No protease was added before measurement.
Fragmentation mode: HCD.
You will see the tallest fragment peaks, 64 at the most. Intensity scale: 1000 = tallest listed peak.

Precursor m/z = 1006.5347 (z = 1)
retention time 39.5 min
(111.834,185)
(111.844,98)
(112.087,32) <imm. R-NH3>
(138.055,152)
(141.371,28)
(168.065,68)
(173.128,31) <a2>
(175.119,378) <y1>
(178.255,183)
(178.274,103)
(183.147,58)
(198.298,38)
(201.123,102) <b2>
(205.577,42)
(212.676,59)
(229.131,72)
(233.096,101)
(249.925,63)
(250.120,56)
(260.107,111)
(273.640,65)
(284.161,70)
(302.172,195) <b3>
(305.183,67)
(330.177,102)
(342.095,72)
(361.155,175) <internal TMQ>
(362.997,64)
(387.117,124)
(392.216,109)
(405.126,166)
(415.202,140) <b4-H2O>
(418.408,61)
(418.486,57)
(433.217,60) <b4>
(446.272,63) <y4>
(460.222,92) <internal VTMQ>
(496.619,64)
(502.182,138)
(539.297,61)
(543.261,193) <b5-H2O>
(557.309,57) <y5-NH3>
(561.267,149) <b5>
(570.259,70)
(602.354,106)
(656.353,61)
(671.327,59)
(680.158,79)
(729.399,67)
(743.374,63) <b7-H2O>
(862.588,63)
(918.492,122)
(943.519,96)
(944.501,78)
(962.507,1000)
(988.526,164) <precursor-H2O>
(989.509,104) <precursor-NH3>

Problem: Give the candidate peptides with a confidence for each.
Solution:
1) TVTMQVTAR | almost certain

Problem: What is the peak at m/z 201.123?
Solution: Assignment for m/z 201.123: b2, i.e. the first 2 residues (TV), charge 1+.